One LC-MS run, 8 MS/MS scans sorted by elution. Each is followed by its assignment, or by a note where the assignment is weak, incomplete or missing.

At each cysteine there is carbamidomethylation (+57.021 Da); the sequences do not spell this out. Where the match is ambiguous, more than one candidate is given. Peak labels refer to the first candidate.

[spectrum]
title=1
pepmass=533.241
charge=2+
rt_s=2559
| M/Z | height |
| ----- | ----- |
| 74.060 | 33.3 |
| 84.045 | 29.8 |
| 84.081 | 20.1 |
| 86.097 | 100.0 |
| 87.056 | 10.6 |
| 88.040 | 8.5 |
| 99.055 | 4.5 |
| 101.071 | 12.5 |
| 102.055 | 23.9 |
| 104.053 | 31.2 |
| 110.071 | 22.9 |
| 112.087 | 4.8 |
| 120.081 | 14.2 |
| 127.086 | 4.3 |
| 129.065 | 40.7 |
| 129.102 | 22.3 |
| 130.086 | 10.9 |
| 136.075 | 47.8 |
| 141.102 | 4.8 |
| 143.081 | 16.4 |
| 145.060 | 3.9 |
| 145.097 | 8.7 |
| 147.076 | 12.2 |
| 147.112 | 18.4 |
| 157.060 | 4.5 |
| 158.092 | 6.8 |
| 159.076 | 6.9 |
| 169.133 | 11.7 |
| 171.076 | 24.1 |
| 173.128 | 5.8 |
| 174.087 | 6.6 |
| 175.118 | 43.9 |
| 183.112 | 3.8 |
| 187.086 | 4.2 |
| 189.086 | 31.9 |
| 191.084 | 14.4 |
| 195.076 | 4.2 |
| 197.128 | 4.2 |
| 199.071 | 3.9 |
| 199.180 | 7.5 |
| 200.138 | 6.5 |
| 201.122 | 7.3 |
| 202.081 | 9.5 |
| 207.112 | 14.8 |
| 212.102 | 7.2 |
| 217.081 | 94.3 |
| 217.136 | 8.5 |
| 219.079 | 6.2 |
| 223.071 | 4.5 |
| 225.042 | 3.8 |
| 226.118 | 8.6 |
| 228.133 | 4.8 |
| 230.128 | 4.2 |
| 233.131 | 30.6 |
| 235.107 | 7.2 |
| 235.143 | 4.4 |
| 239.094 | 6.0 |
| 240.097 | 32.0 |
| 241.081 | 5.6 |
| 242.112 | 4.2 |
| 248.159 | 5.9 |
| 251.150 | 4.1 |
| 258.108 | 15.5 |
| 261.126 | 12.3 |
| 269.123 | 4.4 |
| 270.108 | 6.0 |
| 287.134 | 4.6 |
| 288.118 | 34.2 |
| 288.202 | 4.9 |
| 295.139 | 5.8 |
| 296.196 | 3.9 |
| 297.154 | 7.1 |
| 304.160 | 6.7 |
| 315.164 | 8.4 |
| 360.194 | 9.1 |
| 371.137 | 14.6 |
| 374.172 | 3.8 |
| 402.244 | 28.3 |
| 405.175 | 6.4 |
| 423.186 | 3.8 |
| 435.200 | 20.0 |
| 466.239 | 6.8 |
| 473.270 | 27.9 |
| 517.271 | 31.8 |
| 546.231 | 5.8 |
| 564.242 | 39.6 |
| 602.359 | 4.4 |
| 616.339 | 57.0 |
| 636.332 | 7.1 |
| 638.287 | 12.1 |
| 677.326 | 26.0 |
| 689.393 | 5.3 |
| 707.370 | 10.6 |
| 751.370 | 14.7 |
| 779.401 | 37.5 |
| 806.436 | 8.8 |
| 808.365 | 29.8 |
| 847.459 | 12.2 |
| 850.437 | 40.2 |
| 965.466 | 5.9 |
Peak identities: 175.118 (y1) | 304.160 (y2) | 435.200 (y3) | 564.242 (y4) | 677.326 (y5) | 808.365 (y6) | 258.108 (b2) | 158.092 (y1-NH3) | 287.134 (y2-NH3) | 546.231 (y4-H2O) | 240.097 (b2-H2O) | 241.081 (b2-NH3) | 371.137 (b3-H2O) | 102.055 (a1) | 374.172 (MIE internal) | 84.045 (immonium E-H2O) | 86.097 (immonium L/I) | 101.071 (immonium Q) | 104.053 (immonium M) | 112.087 (immonium R-NH3)
Likeliest peptide: EQMIEMER [98%]
Intensity explained: 29%

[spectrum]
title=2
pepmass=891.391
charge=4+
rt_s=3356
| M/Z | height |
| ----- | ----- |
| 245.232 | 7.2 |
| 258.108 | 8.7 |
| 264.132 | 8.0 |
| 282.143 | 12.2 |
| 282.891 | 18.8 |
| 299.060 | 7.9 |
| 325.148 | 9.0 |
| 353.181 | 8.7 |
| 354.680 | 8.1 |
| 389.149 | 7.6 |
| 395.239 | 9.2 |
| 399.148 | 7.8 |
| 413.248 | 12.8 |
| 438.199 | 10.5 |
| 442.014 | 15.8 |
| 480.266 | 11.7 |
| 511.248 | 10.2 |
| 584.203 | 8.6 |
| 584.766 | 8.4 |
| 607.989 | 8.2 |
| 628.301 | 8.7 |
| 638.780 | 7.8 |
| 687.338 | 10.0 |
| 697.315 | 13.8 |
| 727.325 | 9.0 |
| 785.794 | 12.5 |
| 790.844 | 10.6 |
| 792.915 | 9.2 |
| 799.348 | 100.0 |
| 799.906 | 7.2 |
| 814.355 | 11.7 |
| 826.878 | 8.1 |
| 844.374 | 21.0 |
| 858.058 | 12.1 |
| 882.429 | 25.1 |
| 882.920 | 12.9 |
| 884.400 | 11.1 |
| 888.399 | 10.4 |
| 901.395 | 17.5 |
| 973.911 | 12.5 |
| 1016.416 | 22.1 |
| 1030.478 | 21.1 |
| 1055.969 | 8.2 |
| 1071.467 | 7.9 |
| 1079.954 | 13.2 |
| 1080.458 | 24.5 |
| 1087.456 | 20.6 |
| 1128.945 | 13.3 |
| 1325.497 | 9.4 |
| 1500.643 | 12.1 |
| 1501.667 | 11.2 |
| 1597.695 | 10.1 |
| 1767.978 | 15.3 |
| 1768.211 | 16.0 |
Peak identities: no assignments
Likeliest peptide: no confident match

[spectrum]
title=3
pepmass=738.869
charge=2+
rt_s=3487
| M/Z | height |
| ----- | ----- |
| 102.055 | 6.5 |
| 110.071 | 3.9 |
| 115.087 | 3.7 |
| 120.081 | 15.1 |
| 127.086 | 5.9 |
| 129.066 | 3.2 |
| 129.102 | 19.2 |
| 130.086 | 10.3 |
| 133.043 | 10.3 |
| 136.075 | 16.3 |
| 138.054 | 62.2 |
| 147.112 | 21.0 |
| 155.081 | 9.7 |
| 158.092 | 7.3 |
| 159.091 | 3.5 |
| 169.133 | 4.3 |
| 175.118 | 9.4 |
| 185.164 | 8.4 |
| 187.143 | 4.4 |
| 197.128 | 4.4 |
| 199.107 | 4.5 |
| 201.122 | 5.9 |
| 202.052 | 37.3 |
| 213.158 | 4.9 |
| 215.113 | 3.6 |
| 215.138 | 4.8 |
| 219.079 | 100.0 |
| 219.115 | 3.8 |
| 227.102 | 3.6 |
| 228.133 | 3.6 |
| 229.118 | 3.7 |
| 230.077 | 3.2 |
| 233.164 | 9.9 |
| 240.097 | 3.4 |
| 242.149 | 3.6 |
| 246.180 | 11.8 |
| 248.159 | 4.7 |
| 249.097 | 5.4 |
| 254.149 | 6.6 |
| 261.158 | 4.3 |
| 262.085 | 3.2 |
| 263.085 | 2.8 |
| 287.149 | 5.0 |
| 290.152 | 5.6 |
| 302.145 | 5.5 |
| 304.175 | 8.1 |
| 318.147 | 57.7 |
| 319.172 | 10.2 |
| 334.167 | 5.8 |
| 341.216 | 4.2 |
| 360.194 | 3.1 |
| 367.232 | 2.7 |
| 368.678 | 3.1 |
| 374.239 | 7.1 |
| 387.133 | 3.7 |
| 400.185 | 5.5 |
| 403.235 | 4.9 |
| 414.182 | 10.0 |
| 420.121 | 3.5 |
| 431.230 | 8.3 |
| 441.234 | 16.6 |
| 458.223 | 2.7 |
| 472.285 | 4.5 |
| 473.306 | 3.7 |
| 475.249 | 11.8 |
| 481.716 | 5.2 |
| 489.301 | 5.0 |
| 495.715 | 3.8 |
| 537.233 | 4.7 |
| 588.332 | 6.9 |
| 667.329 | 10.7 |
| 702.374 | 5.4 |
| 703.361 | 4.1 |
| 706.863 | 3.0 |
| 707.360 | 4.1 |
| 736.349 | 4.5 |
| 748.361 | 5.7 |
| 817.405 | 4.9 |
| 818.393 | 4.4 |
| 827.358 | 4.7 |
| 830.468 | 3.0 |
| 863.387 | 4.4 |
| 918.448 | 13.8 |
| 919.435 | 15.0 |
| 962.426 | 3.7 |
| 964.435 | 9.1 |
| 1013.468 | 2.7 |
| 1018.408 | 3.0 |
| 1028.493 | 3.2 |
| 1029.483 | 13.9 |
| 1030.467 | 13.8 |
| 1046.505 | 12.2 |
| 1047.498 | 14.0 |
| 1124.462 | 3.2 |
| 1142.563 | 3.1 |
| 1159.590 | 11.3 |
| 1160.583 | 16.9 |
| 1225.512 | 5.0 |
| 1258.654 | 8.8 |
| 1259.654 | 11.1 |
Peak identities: no assignments
Likeliest peptide: no reliable match
Several fragments fit a peptide of similar m/z: FRHPECYTCTDCDVNLK, charge 3, m/z 738.98; its peaks: 147.112 (y1) | 304.175 (b2) | 374.239 (y3) | 441.234 (b3) | 473.306 (y4) | 588.332 (y5) | 667.329 (b5) | 748.361 (y6) | 827.358 (b6) | 863.387 (y7) | 964.435 (y8) | 1225.512 (y10)

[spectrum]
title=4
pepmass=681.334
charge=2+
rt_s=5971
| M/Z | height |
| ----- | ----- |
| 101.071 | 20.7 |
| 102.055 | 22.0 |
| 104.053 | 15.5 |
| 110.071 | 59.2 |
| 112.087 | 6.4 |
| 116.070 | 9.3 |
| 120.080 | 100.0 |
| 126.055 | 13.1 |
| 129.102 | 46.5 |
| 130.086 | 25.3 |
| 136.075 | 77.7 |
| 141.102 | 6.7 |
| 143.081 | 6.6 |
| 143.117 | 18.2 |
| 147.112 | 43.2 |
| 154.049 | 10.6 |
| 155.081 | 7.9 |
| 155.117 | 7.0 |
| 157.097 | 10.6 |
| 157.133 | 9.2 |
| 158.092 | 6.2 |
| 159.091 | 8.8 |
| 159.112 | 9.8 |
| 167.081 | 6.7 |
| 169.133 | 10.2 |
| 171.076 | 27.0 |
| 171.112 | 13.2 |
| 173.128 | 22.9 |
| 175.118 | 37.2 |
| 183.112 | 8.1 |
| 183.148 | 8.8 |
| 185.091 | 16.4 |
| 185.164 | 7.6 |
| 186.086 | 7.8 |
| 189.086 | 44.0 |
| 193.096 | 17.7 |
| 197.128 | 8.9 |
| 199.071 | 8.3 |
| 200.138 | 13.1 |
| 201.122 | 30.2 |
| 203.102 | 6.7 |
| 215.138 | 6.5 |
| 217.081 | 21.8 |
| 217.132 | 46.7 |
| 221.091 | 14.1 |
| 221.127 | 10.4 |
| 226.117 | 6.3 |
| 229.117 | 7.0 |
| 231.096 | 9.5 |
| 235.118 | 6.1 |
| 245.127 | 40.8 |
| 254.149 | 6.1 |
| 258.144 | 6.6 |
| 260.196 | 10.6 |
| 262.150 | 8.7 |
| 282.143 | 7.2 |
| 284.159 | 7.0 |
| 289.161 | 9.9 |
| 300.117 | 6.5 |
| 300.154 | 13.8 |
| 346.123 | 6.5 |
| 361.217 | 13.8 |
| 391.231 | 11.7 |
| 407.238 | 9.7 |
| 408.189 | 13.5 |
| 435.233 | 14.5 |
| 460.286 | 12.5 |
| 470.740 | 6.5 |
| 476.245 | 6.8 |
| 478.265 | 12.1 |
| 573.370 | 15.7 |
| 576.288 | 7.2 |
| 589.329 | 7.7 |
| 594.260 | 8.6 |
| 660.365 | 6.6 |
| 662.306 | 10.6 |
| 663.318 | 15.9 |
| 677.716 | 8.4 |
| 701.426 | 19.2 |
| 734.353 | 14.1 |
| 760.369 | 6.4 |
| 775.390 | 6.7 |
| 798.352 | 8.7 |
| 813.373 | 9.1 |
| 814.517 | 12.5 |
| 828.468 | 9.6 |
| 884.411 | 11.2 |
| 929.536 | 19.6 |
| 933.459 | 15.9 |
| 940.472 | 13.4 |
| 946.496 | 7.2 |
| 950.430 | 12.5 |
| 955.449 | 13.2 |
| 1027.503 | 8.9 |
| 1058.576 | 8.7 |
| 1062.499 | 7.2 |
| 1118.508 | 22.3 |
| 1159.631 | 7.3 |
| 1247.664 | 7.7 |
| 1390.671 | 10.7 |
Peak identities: no assignments
Likeliest peptide: unassigned
Several fragments fit a peptide of similar m/z: LSTEDLQLVVSR, charge 2, m/z 680.38; its peaks: 175.118 (y1) | 201.122 (b2) | 262.150 (y2) | 361.217 (y3) | 460.286 (y4) | 573.370 (y5) | 701.426 (y6) | 814.517 (y7) | 929.536 (y8) | 1159.631 (y10)

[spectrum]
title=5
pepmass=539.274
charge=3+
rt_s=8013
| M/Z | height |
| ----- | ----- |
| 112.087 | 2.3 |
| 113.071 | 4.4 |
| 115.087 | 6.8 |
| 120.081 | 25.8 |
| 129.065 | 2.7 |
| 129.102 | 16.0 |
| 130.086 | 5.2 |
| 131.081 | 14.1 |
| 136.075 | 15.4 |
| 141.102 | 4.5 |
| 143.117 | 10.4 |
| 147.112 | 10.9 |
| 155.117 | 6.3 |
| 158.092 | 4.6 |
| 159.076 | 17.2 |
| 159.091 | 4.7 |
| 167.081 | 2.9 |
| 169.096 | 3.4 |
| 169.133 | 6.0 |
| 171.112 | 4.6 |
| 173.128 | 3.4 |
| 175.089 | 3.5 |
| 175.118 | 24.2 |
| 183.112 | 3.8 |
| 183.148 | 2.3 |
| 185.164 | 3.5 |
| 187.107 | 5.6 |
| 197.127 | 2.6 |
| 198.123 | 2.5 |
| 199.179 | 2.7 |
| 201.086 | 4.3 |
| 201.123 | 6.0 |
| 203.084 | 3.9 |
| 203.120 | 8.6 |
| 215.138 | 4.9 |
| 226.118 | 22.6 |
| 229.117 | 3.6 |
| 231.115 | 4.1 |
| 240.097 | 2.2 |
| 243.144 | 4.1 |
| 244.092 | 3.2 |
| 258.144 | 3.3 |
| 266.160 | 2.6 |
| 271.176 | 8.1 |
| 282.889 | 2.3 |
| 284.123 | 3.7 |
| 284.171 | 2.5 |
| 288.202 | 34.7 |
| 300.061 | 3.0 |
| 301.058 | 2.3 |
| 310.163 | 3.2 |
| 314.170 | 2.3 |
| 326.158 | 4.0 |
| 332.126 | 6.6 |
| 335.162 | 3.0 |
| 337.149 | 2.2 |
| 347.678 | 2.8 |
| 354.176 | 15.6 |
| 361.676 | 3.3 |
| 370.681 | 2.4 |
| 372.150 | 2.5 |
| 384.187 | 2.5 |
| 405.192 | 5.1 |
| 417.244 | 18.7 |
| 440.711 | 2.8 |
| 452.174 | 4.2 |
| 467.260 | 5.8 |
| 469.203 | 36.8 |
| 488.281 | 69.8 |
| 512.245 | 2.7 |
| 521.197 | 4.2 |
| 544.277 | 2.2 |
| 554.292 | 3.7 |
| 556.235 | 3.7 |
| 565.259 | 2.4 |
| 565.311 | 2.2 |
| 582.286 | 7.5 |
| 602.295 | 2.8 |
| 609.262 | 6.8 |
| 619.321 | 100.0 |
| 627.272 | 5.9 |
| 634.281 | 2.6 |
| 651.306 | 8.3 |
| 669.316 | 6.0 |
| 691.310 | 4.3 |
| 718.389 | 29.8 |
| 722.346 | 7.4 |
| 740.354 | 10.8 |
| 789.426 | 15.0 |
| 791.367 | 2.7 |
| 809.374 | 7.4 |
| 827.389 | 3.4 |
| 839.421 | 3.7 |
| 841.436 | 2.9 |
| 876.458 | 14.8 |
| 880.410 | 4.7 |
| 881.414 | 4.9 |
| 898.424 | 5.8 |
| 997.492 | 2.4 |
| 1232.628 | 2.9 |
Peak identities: no assignments
Likeliest peptide: unidentified

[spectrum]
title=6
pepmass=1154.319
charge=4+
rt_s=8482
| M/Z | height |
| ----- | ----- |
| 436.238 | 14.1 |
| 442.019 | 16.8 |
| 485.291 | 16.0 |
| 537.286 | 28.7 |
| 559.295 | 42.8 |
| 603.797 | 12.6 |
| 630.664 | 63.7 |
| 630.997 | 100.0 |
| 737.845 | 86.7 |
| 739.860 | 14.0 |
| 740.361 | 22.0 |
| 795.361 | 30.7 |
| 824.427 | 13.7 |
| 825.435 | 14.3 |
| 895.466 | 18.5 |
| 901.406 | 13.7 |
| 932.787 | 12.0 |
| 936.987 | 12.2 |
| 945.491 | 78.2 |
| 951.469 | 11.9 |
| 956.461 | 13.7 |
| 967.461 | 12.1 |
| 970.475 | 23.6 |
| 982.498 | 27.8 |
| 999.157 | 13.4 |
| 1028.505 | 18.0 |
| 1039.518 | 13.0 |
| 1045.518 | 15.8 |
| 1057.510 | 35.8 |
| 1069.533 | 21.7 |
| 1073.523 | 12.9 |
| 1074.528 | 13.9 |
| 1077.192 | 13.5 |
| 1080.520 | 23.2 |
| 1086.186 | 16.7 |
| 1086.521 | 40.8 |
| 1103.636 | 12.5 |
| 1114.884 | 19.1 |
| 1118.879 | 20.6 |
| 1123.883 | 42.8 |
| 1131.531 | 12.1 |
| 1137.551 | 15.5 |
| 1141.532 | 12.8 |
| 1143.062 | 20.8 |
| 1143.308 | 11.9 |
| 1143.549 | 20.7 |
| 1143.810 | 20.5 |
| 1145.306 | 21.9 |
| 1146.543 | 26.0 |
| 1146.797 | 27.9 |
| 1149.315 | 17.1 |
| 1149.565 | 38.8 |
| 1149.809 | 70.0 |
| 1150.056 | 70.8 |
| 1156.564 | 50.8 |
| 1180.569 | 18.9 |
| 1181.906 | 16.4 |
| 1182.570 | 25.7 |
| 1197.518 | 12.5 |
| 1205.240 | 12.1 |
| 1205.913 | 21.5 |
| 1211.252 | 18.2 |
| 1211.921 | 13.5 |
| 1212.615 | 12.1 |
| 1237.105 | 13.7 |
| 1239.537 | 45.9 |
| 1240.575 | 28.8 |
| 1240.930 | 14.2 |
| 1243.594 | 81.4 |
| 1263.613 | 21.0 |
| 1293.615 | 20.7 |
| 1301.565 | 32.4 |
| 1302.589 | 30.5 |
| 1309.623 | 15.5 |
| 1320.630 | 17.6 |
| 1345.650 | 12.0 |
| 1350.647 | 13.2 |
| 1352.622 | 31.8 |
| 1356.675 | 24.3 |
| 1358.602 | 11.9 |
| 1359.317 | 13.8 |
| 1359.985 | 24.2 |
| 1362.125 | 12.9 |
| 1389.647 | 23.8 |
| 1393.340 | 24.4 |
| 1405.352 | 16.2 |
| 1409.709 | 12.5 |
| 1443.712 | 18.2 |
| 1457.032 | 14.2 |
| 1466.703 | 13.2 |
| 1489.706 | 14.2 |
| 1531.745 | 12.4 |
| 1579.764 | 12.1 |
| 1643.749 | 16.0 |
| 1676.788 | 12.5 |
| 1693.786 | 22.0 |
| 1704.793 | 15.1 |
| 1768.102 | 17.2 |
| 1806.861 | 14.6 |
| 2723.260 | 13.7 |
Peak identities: no assignments
Likeliest peptide: not identified

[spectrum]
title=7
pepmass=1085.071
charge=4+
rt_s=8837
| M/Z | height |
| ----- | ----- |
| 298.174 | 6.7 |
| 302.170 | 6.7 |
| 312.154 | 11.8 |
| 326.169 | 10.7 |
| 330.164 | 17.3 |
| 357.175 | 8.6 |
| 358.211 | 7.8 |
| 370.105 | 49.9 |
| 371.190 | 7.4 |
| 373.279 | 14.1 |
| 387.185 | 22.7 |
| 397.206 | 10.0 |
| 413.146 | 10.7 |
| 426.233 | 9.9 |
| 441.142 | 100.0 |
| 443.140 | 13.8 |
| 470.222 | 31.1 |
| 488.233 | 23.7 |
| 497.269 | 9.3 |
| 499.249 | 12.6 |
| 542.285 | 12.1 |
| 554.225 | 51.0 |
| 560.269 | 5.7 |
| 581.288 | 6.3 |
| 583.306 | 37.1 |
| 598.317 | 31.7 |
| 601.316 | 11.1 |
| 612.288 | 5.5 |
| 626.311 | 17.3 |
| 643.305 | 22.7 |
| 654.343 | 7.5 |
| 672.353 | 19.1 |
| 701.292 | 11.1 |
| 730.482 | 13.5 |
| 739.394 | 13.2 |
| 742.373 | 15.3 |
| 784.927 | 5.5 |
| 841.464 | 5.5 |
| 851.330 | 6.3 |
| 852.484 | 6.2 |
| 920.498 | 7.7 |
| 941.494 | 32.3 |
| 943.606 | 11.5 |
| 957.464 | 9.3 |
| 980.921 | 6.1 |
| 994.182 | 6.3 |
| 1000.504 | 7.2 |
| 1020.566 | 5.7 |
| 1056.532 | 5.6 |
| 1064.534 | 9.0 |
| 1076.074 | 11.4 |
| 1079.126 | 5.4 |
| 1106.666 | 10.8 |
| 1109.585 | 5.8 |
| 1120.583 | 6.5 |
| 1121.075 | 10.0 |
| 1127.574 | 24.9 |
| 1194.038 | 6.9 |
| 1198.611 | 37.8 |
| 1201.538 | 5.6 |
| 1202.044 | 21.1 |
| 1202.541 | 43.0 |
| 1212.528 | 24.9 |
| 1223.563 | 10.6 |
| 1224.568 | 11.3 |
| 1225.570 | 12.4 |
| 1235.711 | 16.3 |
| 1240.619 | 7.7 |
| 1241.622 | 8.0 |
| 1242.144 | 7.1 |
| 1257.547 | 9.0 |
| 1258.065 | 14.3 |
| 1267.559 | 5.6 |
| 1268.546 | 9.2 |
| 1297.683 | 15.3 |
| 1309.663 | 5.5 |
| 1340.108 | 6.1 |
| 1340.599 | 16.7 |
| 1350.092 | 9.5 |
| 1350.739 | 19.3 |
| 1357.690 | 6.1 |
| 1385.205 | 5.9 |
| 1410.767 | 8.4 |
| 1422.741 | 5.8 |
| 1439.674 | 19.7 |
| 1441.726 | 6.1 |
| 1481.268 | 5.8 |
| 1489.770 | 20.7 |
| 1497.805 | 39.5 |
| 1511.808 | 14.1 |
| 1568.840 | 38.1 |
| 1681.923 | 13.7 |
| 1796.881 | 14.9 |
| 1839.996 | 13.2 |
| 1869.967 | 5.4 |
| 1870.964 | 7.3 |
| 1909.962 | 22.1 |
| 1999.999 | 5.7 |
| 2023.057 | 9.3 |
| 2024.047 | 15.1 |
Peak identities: no assignments
Likeliest peptide: no reliable match

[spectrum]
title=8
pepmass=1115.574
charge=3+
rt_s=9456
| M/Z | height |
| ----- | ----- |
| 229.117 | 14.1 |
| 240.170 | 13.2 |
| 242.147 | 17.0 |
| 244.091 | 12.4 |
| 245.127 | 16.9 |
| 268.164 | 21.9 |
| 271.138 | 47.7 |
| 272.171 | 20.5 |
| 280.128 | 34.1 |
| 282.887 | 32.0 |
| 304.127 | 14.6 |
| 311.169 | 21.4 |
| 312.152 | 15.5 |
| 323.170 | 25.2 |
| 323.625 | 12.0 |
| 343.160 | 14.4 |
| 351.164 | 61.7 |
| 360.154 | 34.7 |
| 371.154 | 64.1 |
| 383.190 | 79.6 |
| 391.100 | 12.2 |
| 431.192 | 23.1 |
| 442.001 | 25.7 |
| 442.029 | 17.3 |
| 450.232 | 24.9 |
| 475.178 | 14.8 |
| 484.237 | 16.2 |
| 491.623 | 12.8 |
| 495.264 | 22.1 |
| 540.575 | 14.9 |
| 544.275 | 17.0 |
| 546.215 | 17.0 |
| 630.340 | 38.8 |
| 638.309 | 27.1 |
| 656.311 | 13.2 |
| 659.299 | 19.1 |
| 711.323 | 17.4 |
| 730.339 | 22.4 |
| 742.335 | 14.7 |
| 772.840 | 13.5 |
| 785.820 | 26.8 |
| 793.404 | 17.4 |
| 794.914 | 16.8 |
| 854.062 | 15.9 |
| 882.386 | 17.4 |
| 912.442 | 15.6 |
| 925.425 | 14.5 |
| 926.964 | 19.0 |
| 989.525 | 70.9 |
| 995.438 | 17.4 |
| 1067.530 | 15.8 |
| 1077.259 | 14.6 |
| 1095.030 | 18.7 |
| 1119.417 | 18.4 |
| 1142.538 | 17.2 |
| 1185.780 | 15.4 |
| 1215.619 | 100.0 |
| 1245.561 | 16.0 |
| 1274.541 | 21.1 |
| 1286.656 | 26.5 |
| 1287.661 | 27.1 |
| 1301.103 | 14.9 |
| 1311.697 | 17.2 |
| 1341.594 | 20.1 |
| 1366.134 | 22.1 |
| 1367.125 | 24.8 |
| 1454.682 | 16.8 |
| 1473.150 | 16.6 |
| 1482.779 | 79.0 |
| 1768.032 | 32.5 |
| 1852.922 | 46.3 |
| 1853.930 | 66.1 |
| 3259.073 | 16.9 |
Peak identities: no assignments
Likeliest peptide: not identified

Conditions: Taxon: Sparus aurata. Recorded for this sample: material: skin mucus; treatment: hypoxia. The digesting enzyme was trypsin. Which instrument? Q Exactive.